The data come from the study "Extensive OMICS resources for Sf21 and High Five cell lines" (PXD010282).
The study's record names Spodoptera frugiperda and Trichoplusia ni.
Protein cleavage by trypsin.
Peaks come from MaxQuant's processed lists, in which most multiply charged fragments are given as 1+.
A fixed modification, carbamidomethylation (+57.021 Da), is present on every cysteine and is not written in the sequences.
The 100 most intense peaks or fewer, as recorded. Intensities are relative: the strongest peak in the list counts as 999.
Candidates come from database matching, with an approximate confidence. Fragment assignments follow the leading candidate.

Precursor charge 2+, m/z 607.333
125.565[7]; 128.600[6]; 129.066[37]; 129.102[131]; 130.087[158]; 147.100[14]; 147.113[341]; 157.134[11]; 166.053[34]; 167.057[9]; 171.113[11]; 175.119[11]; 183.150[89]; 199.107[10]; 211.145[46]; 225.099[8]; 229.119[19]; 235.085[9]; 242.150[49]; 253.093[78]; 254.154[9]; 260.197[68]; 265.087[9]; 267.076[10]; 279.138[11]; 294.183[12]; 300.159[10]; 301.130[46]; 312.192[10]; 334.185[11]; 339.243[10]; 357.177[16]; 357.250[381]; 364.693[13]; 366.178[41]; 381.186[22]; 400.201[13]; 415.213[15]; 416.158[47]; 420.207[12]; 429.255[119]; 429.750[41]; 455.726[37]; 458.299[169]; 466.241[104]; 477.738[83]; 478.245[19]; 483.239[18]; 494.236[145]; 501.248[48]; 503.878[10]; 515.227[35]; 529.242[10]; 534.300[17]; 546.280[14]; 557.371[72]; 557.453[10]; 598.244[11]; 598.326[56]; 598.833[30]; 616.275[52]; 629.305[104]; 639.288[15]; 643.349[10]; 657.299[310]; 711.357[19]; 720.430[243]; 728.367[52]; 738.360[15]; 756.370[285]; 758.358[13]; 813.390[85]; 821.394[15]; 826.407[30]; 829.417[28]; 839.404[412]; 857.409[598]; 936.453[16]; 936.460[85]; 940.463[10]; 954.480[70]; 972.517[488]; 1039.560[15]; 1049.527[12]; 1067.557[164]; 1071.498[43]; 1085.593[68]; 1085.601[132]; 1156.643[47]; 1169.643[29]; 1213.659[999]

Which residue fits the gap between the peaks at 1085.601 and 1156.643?
Gap 71.042: alanine (A), residue mass 71.037.

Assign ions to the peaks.
y1 +K = 147.113, y2 +I = 260.197, y3 +P = 357.250, y4 +T = 458.299, y5 +V = 557.371, y6 +Y = 720.430, y8 +DH = 972.517, y9 +I = 1085.601, y10 +A = 1156.643, b2 +GA = 129.066, b3 +I = 242.150, b4 +D = 357.177, b5 +H = 494.236, b6 +Y = 657.299, b7 +V = 756.370, b8 +T = 857.409, b9 +P = 954.480, b9^2 = 477.738, b10 +I = 1067.557, y1-H2O = 129.102, y1-NH3 = 130.087, y3-H2O = 339.243, y8-NH3^2 = 478.245, y9-H2O^2 = 534.300, b6-H2O = 639.288, b7-H2O = 738.360, b8-H2O = 839.404, b8-H2O^2 = 420.207, b9-H2O = 936.460, a5 = 466.241, a6 = 629.305, a8 = 829.417, a10 = 1039.560, parent-H2O^2 = 598.326, parent = 1213.659, internal-TP-CO = 171.113, internal-PI-CO = 183.150, internal-TP = 199.107, internal-PI = 211.145, internal-DH-CO = 225.099, internal-ID = 229.119, internal-DH = 253.093, internal-TPI-H2O = 294.183, internal-HY = 301.130, internal-TPI = 312.192, internal-IDH = 366.178, internal-HYV = 400.201, internal-DHY = 416.158, internal-HYVT = 501.248, internal-DHYV = 515.227, internal-IDHY = 529.242, parent-H2O^2 isotope = 598.833

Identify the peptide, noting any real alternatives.
GAIDHYVTPIK [99%]

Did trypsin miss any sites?
None.

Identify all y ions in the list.
y1, y2, y3, y4, y5, y6, y8, y9 and y10.